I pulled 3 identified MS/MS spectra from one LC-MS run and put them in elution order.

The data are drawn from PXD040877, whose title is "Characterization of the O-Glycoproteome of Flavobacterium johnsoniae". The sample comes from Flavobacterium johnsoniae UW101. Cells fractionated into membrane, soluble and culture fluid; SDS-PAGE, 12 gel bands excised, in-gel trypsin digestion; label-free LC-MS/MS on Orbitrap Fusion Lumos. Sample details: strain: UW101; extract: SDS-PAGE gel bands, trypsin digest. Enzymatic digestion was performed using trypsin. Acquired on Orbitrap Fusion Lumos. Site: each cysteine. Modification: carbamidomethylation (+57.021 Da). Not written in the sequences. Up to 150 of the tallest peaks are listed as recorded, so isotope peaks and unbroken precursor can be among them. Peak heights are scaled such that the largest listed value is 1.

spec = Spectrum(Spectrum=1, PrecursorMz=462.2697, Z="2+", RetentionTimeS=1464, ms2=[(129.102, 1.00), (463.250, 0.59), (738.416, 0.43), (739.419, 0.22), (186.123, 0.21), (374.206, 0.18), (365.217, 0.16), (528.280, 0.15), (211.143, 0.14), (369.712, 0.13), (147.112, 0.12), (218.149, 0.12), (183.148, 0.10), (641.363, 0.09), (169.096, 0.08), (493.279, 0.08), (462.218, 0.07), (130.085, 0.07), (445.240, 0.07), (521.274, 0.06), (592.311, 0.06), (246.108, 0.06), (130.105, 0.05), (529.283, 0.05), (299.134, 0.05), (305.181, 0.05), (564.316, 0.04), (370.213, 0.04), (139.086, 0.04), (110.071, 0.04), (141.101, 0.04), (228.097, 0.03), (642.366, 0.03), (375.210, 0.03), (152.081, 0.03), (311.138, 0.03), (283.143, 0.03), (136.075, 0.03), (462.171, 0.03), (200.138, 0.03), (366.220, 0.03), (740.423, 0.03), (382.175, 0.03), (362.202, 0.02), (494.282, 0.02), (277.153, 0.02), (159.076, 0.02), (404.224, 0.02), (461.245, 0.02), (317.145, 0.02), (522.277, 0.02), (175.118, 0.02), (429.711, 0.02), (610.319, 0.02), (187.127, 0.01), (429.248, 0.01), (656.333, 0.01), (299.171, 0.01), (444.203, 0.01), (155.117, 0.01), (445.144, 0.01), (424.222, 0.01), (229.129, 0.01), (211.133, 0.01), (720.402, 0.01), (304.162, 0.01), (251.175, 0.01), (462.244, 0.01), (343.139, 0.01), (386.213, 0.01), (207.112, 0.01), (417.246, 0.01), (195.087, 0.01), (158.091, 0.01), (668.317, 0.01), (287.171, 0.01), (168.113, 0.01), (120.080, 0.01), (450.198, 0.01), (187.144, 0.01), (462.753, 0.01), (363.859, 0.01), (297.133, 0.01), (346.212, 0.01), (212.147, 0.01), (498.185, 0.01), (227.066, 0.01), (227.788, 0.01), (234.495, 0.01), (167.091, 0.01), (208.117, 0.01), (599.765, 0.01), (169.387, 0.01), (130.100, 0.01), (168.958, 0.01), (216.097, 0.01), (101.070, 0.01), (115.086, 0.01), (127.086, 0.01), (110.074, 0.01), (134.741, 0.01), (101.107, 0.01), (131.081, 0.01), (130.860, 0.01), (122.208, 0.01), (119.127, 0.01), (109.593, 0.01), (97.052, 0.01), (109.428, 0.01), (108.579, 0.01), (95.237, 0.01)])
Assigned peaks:
147.11	y1 +K
218.15	y2 +A
365.22	y3 +F
528.28	y4 +Y
641.36	y5 +L
738.42	y6 +P
369.71	y6^2
186.12	b2 +GK
129.10	y1-H2O
130.09	y1-NH3
200.14	y2-H2O
168.11	b2-H2O
169.10	b2-NH3
374.21	PLY internal
382.18	YFA internal
424.22	LYF internal
521.27	PLYF internal
592.31	PLYFA internal
101.11	imm K
120.08	imm F
136.08	imm Y
130.11	y1-H2O isotope
187.13	b2 isotope
366.22	y3 isotope
370.21	y6^2 isotope
375.21	PLY internal isotope
522.28	PLYF internal isotope
529.28	y4 isotope
642.37	y5 isotope
739.42	y6 isotope
740.42	y6 2nd isotope
Candidates, best first: {"GKPLYFAK": "99%"}
Mass error: -3.0 ppm

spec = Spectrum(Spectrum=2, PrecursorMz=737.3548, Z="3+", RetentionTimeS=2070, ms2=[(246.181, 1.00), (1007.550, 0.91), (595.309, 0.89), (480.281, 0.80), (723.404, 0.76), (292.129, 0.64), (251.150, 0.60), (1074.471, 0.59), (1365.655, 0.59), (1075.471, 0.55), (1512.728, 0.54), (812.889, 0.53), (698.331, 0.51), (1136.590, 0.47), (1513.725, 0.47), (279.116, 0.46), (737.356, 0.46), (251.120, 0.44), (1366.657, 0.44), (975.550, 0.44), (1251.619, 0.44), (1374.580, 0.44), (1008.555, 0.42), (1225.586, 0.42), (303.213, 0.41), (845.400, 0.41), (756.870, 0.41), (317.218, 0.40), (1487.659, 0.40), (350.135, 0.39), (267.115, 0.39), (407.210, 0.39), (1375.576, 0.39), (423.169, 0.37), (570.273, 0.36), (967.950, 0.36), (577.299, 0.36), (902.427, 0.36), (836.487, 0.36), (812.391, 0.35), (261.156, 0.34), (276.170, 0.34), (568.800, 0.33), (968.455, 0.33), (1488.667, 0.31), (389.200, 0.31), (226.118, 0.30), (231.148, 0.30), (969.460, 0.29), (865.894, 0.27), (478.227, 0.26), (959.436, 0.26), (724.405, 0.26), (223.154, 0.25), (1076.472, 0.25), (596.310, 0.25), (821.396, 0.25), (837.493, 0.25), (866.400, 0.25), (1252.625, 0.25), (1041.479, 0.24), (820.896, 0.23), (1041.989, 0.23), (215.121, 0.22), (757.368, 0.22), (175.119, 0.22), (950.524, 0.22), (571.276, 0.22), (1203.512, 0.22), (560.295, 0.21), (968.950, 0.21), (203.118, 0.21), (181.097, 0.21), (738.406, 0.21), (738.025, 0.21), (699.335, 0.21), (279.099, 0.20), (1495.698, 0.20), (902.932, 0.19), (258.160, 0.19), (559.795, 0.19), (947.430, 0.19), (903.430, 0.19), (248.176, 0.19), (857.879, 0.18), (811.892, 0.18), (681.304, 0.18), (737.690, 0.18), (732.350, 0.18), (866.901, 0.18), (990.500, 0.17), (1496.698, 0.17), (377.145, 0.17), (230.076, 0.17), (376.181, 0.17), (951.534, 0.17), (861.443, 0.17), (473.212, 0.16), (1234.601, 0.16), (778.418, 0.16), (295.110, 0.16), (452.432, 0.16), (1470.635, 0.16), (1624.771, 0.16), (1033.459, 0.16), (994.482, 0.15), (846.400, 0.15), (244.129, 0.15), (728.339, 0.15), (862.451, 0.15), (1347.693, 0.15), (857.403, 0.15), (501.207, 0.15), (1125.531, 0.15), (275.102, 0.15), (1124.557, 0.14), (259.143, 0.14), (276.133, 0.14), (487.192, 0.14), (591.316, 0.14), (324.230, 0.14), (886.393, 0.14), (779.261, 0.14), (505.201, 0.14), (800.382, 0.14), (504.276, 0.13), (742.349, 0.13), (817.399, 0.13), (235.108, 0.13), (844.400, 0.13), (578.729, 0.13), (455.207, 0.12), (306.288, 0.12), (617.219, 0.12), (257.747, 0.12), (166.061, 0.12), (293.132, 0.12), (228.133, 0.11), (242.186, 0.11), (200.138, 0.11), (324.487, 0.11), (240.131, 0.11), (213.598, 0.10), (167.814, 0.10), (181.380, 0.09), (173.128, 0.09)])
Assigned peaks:
246.18	y2 +VK
317.22	y3 +A
480.28	y4 +Y
595.31	y5 +D
723.40	y6 +K
836.49	y7 +L
950.52	y8 +N
1007.55	y9 +G
504.28	y9^2
1136.59	y10 +E
568.80	y10^2
1251.62	y11 +D
1365.66	y12 +N
1512.73	y13 +F
756.87	y13^2
820.90	y14^2 +Q
902.43	y15^2 +Y
967.95	y16^2 +M
1041.48	y17^2 +F
276.17	b2 +KF
407.21	b3 +M
570.27	b4 +Y
698.33	b5 +Q
845.40	b6 +F
959.44	b7 +N
1074.47	b8 +D
1203.51	b9 +E
1374.58	b11 +GN
1487.66	b12 +L
865.89	b14^2 +KD
947.43	b15^2 +Y
577.30	y5-H2O
559.80	y10-H2O^2
1234.60	y11-NH3
1495.70	y13-NH3
811.89	y14-H2O^2
812.39	y14-NH3^2
258.16	b2-H2O
259.14	b2-NH3
389.20	b3-H2O
681.30	b5-NH3
1470.64	b12-NH3
248.18	a2
817.40	a6
737.36	precursor^3
200.14	NL-CO internal
228.13	NL internal
230.08	ND internal
235.11	YA internal
242.19	LK internal
244.13	KD internal
251.12	FM-CO internal
267.12	MY-CO internal
276.13	QF internal
279.10	DY internal
279.12	FM internal
292.13	YQ internal
295.11	MY internal
350.14	DYA internal
377.15	FND internal
423.17	MYQ internal
478.23	KDYA internal
505.20	QFND internal
293.13	YQ internal isotope
560.30	y10-H2O^2 isotope
571.28	b4 isotope
596.31	y5 isotope
699.34	b5 isotope
724.41	y6 isotope
737.69	precursor^3 isotope
738.03	precursor^3 2nd isotope
757.37	y13^2 isotope
812.89	y14-NH3^2 isotope
821.40	y14^2 isotope
837.49	y7 isotope
846.40	b6 isotope
866.40	b14^2 isotope
866.90	b14^2 2nd isotope
902.93	y15^2 isotope
903.43	y15^2 2nd isotope
951.53	y8 isotope
968.46	y16^2 isotope
968.95	y16^2 2nd isotope
969.46	y16^2 3rd isotope
1008.56	y9 isotope
1041.99	y17^2 isotope
1075.47	b8 isotope
1076.47	b8 2nd isotope
1252.63	y11 isotope
1366.66	y12 isotope
1375.58	b11 isotope
1488.67	b12 isotope
1496.70	y13-NH3 isotope
1513.73	y13 isotope
Candidates, best first: {"KFMYQFNDEGNLKDYAVK": "99%"}
Mass error: -4.0 ppm

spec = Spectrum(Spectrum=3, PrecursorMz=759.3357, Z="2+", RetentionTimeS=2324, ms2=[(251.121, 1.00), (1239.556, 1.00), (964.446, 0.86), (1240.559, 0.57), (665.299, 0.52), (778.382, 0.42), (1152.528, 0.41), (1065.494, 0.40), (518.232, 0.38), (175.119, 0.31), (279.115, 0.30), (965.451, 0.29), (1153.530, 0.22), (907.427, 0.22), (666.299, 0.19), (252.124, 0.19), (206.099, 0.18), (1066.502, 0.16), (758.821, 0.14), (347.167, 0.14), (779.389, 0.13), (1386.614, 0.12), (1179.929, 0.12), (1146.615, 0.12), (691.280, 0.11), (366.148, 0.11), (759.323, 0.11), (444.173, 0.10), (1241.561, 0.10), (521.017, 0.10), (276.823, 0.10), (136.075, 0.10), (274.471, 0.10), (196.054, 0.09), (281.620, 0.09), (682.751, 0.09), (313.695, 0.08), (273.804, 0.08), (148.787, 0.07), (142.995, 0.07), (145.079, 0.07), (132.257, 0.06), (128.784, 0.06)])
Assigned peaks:
175.12	y1 +R
347.17	y3 +GD
518.23	y5 +GN
665.30	y6 +F
778.38	y7 +L
907.43	y8 +E
964.45	y9 +G
1065.49	y10 +T
1152.53	y11 +S
1239.56	y12 +S
1386.61	y13 +F
279.12	b2 +MF
366.15	b3 +S
251.12	a2
252.12	a2 isotope
666.30	y6 isotope
779.39	y7 isotope
965.45	y9 isotope
1066.50	y10 isotope
1153.53	y11 isotope
1240.56	y12 isotope
1241.56	y12 2nd isotope
Candidates, best first: {"MFSSTGELFGNGDR": "99%"}
Mass error: -3.2 ppm